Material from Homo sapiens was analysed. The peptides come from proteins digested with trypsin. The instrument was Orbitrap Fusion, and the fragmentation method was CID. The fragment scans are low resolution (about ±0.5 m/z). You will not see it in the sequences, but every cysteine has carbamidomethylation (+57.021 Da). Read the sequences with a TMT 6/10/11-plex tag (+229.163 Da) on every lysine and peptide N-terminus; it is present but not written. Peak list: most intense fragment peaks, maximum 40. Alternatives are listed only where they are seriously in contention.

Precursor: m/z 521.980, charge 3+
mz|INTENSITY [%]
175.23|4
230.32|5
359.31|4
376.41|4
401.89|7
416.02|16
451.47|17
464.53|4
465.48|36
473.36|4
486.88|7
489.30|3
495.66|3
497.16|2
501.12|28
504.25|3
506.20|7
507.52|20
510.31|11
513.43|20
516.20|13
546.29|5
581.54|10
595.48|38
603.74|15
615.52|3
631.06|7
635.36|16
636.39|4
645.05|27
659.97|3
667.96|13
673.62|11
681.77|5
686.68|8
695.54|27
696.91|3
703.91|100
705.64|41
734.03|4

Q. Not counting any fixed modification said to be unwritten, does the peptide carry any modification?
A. No.

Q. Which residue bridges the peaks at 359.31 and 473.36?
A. Subtraction gives 114.05, which matches the residue mass of asparagine (N) (114.04).

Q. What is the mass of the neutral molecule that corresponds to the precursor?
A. A neutral mass of 1562.918 Da follows from (m/z − 1.00728) × 3.

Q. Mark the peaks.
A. [(175.23, "y1 +R"), (635.36, "y5"), (546.29, "y7++ +KV"), (603.74, "y8++ +N"), (359.31, "b1 +E"), (473.36, "b2 +N"), (416.02, "b3++ +K"), (465.48, "b4++ +V"), (595.48, "b6++ +PY"), (645.05, "b7++ +V"), (695.54, "b8++ +T"), (686.68, "b8-H2O++"), (516.20, "precursor-H2O+++"), (636.39, "y5 M+1")]

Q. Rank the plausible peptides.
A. ENKVPYVTR (99%)

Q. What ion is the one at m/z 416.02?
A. m/z 416.02 is identified as b3++, representing the first 3 residues (ENK), charge 2+.

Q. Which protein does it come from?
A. 3-phosphoinositide-dependent protein kinase 1 (PDPK1, O15530), residues 121 to 129 (not unique: other genes encoding it, 1).

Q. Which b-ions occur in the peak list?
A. b1, b2, b3, b4, b6, b7 and b8.